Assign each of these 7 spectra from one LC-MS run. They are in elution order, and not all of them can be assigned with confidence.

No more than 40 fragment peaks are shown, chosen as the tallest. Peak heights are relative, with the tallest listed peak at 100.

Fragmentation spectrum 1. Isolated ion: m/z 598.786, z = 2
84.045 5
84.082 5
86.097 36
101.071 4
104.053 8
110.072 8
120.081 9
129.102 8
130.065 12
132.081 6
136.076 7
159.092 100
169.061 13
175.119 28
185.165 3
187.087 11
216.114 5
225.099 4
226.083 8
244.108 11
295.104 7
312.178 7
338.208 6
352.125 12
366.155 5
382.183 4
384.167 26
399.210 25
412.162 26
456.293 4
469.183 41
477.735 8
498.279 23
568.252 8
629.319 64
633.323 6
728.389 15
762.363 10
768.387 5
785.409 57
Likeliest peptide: AN[-17.0265]GWGVMVSHR
Match confidence: likely, 70%
Also possible: other (long shot, 30%)
Assigned peaks:
84.045 5 ?
84.082 5 ?
86.097 36 ?
101.071 4 ?
104.053 8 immonium M
110.072 8 immonium H
120.081 9 ?
129.102 8 ?
130.065 12 ?
132.081 6 ?
136.076 7 ?
159.092 100 immonium W
169.061 13 b2
175.119 28 y1
185.165 3 ?
187.087 11 ?
216.114 5 GW-CO internal
225.099 4 SH internal
226.083 8 b3
244.108 11 GW internal
295.104 7 ?
312.178 7 y2
338.208 6 ?
352.125 12 ?
366.155 5 ?
382.183 4 y3-NH3
384.167 26 a4
399.210 25 y3
412.162 26 b4
456.293 4 ?
469.183 41 b5
477.735 8 y8-NH3++
498.279 23 y4
568.252 8 b6
629.319 64 y5
633.323 6 ?
728.389 15 y6
762.363 10 ?
768.387 5 y7-NH3
785.409 57 y7

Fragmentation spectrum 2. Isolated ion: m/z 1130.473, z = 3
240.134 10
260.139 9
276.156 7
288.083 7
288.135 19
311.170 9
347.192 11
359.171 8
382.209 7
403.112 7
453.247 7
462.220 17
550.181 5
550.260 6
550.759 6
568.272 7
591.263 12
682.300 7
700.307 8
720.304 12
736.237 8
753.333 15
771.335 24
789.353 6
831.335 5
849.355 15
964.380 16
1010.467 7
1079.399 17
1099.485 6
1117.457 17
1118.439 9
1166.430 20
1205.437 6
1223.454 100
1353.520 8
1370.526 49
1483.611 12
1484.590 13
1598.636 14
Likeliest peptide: TWASAGGSAPAAAAADGDDFDLFGSDDEEEDAEK at M+1
Match confidence: very likely, 90%
Assigned peaks:
240.134 10 APA internal
260.139 9 a2
276.156 7 y2
288.083 7 DGD internal
288.135 19 b2
311.170 9 APAA internal
347.192 11 y3
359.171 8 b3
382.209 7 PAAAA internal
403.112 7 DGDD internal
453.247 7 PAAAAA internal
462.220 17 y4
550.181 5 ?
550.260 6 ?
550.759 6 ?
568.272 7 ?
591.263 12 y5
682.300 7 ?
700.307 8 b8-H2O
720.304 12 y6
736.237 8 ?
753.333 15 ?
771.335 24 b9-H2O
789.353 6 b9
831.335 5 y7-H2O
849.355 15 y7
964.380 16 y8
1010.467 7 b12-H2O
1079.399 17 y9
1099.485 6 ?
1117.457 17 ?
1118.439 9 ?
1166.430 20 y10
1205.437 6 y11-H2O
1223.454 100 y11
1353.520 8 ?
1370.526 49 y12
1483.611 12 y13
1484.590 13 ?
1598.636 14 y14

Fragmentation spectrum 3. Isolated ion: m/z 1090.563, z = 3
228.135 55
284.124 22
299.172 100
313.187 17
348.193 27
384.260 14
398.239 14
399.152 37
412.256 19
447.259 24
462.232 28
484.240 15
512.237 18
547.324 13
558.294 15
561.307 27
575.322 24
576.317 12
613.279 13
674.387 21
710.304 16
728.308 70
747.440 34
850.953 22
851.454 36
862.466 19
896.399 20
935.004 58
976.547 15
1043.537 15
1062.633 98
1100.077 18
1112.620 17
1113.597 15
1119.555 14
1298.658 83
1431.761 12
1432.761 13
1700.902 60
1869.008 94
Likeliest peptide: VQAIYVPADDLTDPAPATTFAHLDATTVLSR
Match confidence: very likely, 90%
Assigned peaks:
228.135 55 b2
284.124 22 PAD internal
299.172 100 b3
313.187 17 QAI internal
348.193 27 AIY internal
384.260 14 a4
398.239 14 ?
399.152 37 PADD internal
412.256 19 b4
447.259 24 AIYV internal
462.232 28 ?
484.240 15 ?
512.237 18 PADDL internal
547.324 13 a5
558.294 15 b5-NH3
561.307 27 ?
575.322 24 b5
576.317 12 ?
613.279 13 ?
674.387 21 b6
710.304 16 ?
728.308 70 ?
747.440 34 y7
850.953 22 y16++
851.454 36 y16++ 13C
862.466 19 y8
896.399 20 ?
935.004 58 y18++
976.547 15 ?
1043.537 15 ?
1062.633 98 ?
1100.077 18 ?
1112.620 17 y10
1113.597 15 ?
1119.555 14 ?
1298.658 83 y25++
1431.761 12 y13
1432.761 13 y13 13C
1700.902 60 y16
1869.008 94 y18

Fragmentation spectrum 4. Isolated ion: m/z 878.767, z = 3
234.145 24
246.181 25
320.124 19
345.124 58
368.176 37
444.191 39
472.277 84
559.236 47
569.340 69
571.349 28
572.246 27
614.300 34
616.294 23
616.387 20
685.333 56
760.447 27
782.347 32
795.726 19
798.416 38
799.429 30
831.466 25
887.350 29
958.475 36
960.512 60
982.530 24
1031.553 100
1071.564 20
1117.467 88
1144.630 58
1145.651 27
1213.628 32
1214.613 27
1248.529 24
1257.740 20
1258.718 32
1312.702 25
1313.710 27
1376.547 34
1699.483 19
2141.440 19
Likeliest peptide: MVHN[+0.9840]GIEYGDMQLIAEAYHLLSK at M+1
Match confidence: very likely, 90%
Assigned peaks:
234.145 24 y2
246.181 25 ?
320.124 19 ?
345.124 58 ?
368.176 37 b3
444.191 39 ?
472.277 84 ?
559.236 47 b10++
569.340 69 ?
571.349 28 ?
572.246 27 ?
614.300 34 ?
616.294 23 ?
616.387 20 ?
685.333 56 ?
760.447 27 y6
782.347 32 b7
795.726 19 ?
798.416 38 ?
799.429 30 ?
831.466 25 y7
887.350 29 ?
958.475 36 ?
960.512 60 y8
982.530 24 ?
1031.553 100 y9
1071.564 20 ?
1117.467 88 b10
1144.630 58 y10
1145.651 27 ?
1213.628 32 ?
1214.613 27 ?
1248.529 24 ?
1257.740 20 y11
1258.718 32 ?
1312.702 25 ?
1313.710 27 ?
1376.547 34 b12
1699.483 19 ?
2141.440 19 ?

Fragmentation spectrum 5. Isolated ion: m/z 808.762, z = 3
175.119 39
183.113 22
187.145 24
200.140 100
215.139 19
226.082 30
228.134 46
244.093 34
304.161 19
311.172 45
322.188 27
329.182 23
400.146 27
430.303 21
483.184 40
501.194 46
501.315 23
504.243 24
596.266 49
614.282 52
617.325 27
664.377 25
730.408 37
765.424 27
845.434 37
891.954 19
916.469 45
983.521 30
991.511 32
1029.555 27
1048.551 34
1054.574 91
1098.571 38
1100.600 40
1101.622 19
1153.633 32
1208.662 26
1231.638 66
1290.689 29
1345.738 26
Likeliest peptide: NLTLAQTEAHIMALADILAEER at M+1
Match confidence: near certain, 99%
Assigned peaks:
175.119 39 y1
183.113 22 ?
187.145 24 LT-CO internal
200.140 100 a2
215.139 19 LT internal
226.082 30 ?
228.134 46 b2
244.093 34 ?
304.161 19 y2
311.172 45 b3-H2O
322.188 27 AHI internal
329.182 23 b3
400.146 27 ?
430.303 21 ?
483.184 40 ?
501.194 46 ?
501.315 23 ?
504.243 24 y4
596.266 49 ?
614.282 52 ?
617.325 27 y5
664.377 25 ?
730.408 37 y6
765.424 27 ?
845.434 37 y7
891.954 19 y16++
916.469 45 y8
983.521 30 ?
991.511 32 y18++
1029.555 27 y9
1048.551 34 ?
1054.574 91 ?
1098.571 38 y20++
1100.600 40 y10
1101.622 19 ?
1153.633 32 ?
1208.662 26 ?
1231.638 66 y11
1290.689 29 ?
1345.738 26 ?

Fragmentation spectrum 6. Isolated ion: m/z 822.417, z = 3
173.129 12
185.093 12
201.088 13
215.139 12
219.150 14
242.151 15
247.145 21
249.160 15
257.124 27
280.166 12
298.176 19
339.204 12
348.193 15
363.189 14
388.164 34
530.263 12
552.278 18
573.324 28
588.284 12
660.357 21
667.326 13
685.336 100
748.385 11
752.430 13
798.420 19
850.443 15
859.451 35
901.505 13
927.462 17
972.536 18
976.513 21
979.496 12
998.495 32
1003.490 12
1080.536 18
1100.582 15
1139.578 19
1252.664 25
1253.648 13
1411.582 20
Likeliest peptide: VFTLAESLGGYESLAELPSIMTH
Match confidence: very likely, 90%
Assigned peaks:
173.129 12 ?
185.093 12 PS internal
201.088 13 AE internal
215.139 12 TL internal
219.150 14 a2
242.151 15 ?
247.145 21 b2
249.160 15 ?
257.124 27 y2
280.166 12 LPS-H2O internal
298.176 19 LPS internal
339.204 12 ?
348.193 15 b3
363.189 14 ?
388.164 34 y3
530.263 12 PSIMT internal
552.278 18 ?
573.324 28 ?
588.284 12 y5
660.357 21 ?
667.326 13 y6-H2O
685.336 100 y6
748.385 11 b7
752.430 13 ?
798.420 19 y7
850.443 15 ?
859.451 35 ?
901.505 13 ?
927.462 17 y8
972.536 18 ?
976.513 21 ?
979.496 12 ?
998.495 32 y9
1003.490 12 ?
1080.536 18 ?
1100.582 15 ?
1139.578 19 ?
1252.664 25 ?
1253.648 13 ?
1411.582 20 ?

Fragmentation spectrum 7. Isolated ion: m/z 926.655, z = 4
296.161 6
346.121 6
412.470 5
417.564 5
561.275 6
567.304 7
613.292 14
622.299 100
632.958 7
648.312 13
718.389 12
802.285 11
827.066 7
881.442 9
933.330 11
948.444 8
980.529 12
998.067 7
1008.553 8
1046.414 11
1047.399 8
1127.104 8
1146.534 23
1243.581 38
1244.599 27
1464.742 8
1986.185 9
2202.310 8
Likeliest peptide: DAGDDEAQMIDETFC[+57.0215]NALEYGLPPTGGWGMGIDR at M+2
Match confidence: toss-up, 55%
Also possible: other (toss-up, 45%)
Assigned peaks:
296.161 6 PPT internal
346.121 6 C[+57.0215]NA internal
412.470 5 ?
417.564 5 ?
561.275 6 ?
567.304 7 ?
613.292 14 y12-H2O++
622.299 100 y12++
632.958 7 ?
648.312 13 y6
718.389 12 ?
802.285 11 b8
827.066 7 ?
881.442 9 ?
933.330 11 b9
948.444 8 y9
980.529 12 ?
998.067 7 ?
1008.553 8 ?
1046.414 11 b10
1047.399 8 ?
1127.104 8 ?
1146.534 23 y11
1243.581 38 y12
1244.599 27 ?
1464.742 8 ?
1986.185 9 ?
2202.310 8 ?

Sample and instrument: Apparently 1 µg total protein injected on a Q Exactive with a 12 cm column at room temperature; acetic acid may have been used in extraction. The proteins underwent trypsin digestion. Fragmentation type: HCD.